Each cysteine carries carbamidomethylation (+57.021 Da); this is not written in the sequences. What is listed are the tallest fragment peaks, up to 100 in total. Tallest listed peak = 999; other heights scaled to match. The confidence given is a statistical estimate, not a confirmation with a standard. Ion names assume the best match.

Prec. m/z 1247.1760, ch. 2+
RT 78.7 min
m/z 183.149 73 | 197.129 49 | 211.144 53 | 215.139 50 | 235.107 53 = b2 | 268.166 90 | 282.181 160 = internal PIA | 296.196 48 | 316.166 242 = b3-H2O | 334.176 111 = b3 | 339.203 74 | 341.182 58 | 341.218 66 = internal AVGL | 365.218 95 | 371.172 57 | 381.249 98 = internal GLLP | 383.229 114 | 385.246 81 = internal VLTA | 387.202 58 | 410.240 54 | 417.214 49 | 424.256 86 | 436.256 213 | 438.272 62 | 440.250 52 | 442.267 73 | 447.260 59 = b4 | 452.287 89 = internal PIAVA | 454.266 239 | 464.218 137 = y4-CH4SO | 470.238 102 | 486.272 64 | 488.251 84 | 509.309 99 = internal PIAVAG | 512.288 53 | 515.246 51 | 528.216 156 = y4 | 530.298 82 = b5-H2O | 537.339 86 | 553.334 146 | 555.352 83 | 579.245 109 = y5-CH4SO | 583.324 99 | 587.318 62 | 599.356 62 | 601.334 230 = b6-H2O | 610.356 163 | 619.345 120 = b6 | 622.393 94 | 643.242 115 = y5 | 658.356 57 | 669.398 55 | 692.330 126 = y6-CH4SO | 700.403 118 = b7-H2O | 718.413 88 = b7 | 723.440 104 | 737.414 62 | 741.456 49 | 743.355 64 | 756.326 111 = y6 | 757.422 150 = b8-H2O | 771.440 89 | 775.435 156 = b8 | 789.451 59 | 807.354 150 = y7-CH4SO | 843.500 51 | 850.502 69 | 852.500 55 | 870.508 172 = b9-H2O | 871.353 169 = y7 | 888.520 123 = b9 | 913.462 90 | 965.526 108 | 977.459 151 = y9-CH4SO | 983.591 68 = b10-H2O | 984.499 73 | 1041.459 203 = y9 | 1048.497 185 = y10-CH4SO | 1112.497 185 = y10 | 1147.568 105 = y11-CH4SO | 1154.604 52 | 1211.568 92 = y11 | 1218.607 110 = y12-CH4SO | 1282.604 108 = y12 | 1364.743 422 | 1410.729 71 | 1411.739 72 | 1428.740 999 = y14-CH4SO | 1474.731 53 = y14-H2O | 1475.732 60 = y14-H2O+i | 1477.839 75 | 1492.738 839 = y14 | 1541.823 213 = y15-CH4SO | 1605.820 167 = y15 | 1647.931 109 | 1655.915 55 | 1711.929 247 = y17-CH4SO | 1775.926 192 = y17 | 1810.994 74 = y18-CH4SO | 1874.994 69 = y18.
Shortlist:
#1 FSVLTAVGLLPIAVAGIDIDSM(+15.99)M(+15.99)K [0.99]
Modifications: oxidation on M22 and oxidation on M23
Formula: C112H189N25O34S2
Calculated mass: 2492.3270 Da
Precursor error: +4.2 ppm
Bonds covered: 16 of 23
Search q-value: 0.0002
Measured neutral mass: 2492.337 Da

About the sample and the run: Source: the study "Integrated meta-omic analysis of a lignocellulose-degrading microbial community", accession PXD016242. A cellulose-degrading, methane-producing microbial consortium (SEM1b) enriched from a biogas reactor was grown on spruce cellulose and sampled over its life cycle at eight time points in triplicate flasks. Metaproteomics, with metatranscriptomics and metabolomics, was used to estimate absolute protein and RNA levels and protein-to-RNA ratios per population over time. Recorded for this sample: organism: SEM1b microbial consortium (Ruminiclostridium thermocellum, Coprothermobacter proteolyticus, Methanothermobacter thermautotrophicus and others); material: cells from culture; medium: spruce cellulose medium; time: 23 h. The digest was prepared with trypsin. Acquisition details: instrument Q Exactive, fragmentation HCD.